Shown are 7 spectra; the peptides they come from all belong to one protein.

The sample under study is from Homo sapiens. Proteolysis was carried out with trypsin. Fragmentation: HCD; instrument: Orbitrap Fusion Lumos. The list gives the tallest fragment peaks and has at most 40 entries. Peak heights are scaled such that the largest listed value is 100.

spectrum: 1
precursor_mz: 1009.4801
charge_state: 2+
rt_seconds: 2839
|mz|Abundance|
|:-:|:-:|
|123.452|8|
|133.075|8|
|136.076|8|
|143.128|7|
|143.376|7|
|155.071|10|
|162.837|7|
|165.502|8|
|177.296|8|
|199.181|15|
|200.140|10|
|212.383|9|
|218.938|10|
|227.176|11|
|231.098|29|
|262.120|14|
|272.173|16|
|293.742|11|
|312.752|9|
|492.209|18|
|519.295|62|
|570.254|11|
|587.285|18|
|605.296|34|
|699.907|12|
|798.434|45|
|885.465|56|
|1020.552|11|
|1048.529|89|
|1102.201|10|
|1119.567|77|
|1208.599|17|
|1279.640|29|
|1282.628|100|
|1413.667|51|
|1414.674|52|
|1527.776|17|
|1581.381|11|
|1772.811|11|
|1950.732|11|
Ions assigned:
| m/z | ion |
|---|---|
| 1282.628 | y11 |
| 1048.529 | y9 |
| 1119.567 | y10 |
| 885.465 | y8 |
| 1414.674 | y12 isotope |
| 1413.667 | y12 |
| 798.434 | y7 |
| 605.296 | b5 |
| 231.098 | b2 |
| 492.209 | b4 |
| 587.285 | b5-H2O |
| 272.173 | y2 |
| 262.120 | FN internal |
| 136.076 | imm Y |
Candidates: {"TEFNLMYAYSPLNAMPR": "99%"}

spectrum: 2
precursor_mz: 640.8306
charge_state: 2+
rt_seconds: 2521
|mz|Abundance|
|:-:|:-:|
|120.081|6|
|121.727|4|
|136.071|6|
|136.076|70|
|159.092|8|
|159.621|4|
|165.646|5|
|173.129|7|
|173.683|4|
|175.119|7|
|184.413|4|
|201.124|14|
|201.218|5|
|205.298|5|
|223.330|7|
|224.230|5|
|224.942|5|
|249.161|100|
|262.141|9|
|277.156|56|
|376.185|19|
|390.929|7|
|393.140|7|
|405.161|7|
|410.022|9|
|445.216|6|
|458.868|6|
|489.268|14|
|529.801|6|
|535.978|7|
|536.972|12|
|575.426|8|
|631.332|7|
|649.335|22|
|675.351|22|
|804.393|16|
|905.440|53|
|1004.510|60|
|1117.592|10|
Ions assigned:
| m/z | ion |
|---|---|
| 249.161 | a2 |
| 136.076 | imm Y |
| 1004.510 | y8 |
| 277.156 | b2 |
| 905.440 | y7 |
| 675.351 | y5 |
| 376.185 | y3 |
| 804.393 | y6 |
| 201.124 | VT internal |
| 489.268 | y4 |
| 1117.592 | y9 |
| 262.141 | y2 |
| 159.092 | imm W |
| 173.129 | VT-CO internal |
Candidates: {"YLVTEWLNDK": "99%"}

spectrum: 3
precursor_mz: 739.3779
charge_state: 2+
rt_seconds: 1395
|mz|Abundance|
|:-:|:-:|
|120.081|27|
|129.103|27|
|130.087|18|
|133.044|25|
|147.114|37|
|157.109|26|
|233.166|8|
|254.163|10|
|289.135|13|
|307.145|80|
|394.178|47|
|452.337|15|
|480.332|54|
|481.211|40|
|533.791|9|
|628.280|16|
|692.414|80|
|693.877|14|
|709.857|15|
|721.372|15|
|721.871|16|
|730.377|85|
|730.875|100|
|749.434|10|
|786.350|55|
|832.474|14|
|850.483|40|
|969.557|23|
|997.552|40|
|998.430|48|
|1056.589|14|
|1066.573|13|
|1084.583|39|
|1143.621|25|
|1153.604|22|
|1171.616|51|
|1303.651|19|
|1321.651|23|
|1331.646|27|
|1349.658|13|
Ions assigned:
| m/z | ion |
|---|---|
| 730.875 | precursor-H2O++ isotope |
| 730.377 | precursor-H2O++ |
| 692.414 | b6 |
| 307.145 | y2 |
| 786.350 | y7 |
| 480.332 | b4 |
| 1171.616 | b11 |
| 998.430 | y9 |
| 394.178 | y3 |
| 850.483 | b8 |
| 481.211 | y4 |
| 997.552 | b9 |
| 1084.583 | b10 |
| 147.114 | y1 |
| 1331.646 | b12 |
| 129.103 | y1-H2O |
| 120.081 | imm F |
| 1143.621 | a11 |
| 133.044 | imm C(cam) |
| 969.557 | a9 |
| 1321.651 | y12 |
| 1153.604 | b11-H2O |
| 1303.651 | y12-H2O |
| 130.087 | y1-NH3 |
| 628.280 | y5 |
| 452.337 | a4 |
| 832.474 | b8-H2O |
| 1056.589 | a10 |
| 289.135 | y2-H2O |
| 1066.573 | b10-H2O |
| 749.434 | b7 |
| 254.163 | b2 |
| 533.791 | b10-H2O++ |
Candidates: {"RPLLPDGTFSSC[+57.0215]K": "99%"}

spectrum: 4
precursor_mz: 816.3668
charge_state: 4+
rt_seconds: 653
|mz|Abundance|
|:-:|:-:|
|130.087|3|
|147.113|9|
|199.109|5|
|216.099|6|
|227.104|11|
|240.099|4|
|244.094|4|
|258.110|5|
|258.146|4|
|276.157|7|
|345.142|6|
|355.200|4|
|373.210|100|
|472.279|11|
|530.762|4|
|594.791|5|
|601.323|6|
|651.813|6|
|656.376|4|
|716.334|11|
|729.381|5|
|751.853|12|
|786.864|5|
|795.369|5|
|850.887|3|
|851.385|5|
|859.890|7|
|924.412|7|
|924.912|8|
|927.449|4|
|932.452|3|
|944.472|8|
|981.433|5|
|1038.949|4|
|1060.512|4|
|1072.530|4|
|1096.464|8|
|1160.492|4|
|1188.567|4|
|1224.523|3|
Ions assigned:
| m/z | ion |
|---|---|
| 373.210 | y3 |
| 751.853 | b12++ |
| 227.104 | PE internal |
| 716.334 | b11++ |
| 472.279 | y4 |
| 147.113 | y1 |
| 924.912 | b15++ isotope |
| 944.472 | y8 |
| 859.890 | b14++ |
| 276.157 | y2 |
| 924.412 | b15++ |
| 651.813 | b10++ |
| 216.099 | QS internal |
| 601.323 | y5 |
| 345.142 | SQE internal |
| 199.109 | PE-CO internal |
| 594.791 | b9++ |
| 981.433 | b16++ |
| 258.110 | EQ internal |
| 851.385 | b14-H2O++ isotope |
| 729.381 | y6 |
| 795.369 | b13++ |
| 258.146 | y2-H2O |
| 1188.567 | b9 |
| 927.449 | y8-NH3 |
| 530.762 | b8++ |
| 244.094 | NE internal |
| 1060.512 | b8 |
| 656.376 | b5 |
| 355.200 | y3-H2O |
| 240.099 | EQ-H2O internal |
| 1072.530 | y9 |
| 130.087 | y1-NH3 |
| 850.887 | b14-H2O++ |
| 932.452 | b7 |
Candidates: {"RKELEM[+15.9949]EQQNEASEENNDQQSQEVPEK": "99%"}

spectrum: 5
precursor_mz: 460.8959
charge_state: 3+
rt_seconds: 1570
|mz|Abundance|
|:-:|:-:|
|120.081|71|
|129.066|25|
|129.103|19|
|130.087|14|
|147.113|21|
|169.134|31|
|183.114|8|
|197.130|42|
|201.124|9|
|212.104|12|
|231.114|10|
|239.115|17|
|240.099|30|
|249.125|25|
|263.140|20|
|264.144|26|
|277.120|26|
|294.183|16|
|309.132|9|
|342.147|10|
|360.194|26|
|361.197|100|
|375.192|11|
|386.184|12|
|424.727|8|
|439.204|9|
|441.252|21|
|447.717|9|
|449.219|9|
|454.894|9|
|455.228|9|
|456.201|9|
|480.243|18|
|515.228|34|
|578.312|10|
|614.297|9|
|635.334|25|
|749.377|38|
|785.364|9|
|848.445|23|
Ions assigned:
| m/z | ion |
|---|---|
| 120.081 | imm F |
| 749.377 | y6 |
| 515.228 | b4-H2O |
| 240.099 | b2-NH3 |
| 277.120 | FE internal |
| 249.125 | FE-CO internal |
| 635.334 | y5 |
| 848.445 | y7 |
| 147.113 | y1 |
| 441.252 | y3 |
| 129.103 | y1-H2O |
| 480.243 | y8-H2O++ |
| 239.115 | b2-H2O |
| 294.183 | y2 |
| 130.087 | y1-NH3 |
| 386.184 | b3-H2O |
| 375.192 | y6++ |
| 578.312 | y4 |
| 455.228 | precursor-H2O+++ isotope |
| 456.201 | NGHF internal |
| 785.364 | b7-H2O |
| 454.894 | precursor-H2O+++ |
| 309.132 | NGH internal |
| 614.297 | b5-H2O |
| 424.727 | y7++ |
Candidates: {"QQFEVNGHFFK": "99%"}

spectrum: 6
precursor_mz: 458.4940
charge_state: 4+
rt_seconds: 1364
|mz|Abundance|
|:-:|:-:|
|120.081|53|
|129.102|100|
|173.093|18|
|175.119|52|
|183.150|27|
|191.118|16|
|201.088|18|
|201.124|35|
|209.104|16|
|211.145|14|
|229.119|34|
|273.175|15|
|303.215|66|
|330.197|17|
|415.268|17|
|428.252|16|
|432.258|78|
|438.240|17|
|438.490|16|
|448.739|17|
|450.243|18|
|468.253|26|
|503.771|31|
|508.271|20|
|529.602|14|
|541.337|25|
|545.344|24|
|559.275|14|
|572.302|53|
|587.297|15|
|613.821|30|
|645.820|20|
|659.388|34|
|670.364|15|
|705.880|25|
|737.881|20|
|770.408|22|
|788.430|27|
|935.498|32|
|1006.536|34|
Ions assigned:
| m/z | ion |
|---|---|
| 432.258 | y3 |
| 303.215 | y2 |
| 120.081 | imm F |
| 572.302 | y9++ |
| 175.119 | y1 |
| 201.124 | VE-CO internal |
| 1006.536 | y8 |
| 229.119 | VE internal |
| 659.388 | y5 |
| 935.498 | y7 |
| 503.771 | y8++ |
| 613.821 | y10-CH4SO++ |
| 788.430 | y6 |
| 468.253 | y7++ |
| 541.337 | b5 |
| 705.880 | y12-CH4SO++ |
| 545.344 | y4 |
| 737.881 | y12++ |
| 645.820 | y10++ |
| 201.088 | EA internal |
| 173.093 | EA-CO internal |
| 330.197 | y5++ |
| 448.739 | b8++ |
| 428.252 | b4 |
| 209.104 | HA internal |
| 670.364 | b6-H2O |
| 273.175 | y4++ |
| 211.145 | b2-NH3 |
Candidates: {"KVEAIM[+15.9949]HAFENLEKR": "99%"}

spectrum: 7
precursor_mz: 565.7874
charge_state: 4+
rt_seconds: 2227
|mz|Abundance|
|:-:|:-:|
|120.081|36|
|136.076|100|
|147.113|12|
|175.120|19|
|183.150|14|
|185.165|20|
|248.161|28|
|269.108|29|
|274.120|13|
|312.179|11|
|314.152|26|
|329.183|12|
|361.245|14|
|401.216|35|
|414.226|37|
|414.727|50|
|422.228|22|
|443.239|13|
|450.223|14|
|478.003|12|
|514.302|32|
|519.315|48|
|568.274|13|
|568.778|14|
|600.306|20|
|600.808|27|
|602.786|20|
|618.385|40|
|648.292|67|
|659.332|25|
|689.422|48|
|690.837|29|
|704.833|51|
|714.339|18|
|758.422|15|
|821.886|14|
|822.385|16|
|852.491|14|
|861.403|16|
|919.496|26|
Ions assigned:
| m/z | ion |
|---|---|
| 136.076 | imm Y |
| 648.292 | b11++ |
| 704.833 | b12++ |
| 689.422 | y7 |
| 519.315 | y5 |
| 618.385 | y6 |
| 269.108 | b2 |
| 248.161 | y2 |
| 822.385 | b14++ isotope |
| 821.886 | b14++ |
| 361.245 | y3 |
| 852.491 | y8 |
| 568.778 | b10++ isotope |
| 568.274 | b10++ |
| 147.113 | y1 |
| 329.183 | AVSA internal |
Candidates: {"HMIADGM[+15.9949]IHLC[+57.0215]IYAVSAITK": "95%"}

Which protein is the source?
Histone-lysine N-methyltransferase SETD5 (SETD5, Q9C0A6).

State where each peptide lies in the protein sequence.
QQFEVNGHFFK (309-319), HMIADGMIHLCIYAVSAITK (362-381), RKELEMEQQNEASEENNDQQSQEVPEK (446-472), KVEAIMHAFENLEKR (514-528), YLVTEWLNDK (702-711), RPLLPDGTFSSCK (769-781), TEFNLMYAYSPLNAMPR (979-995).

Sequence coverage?
8% coverage, from 113 of 1442 residues.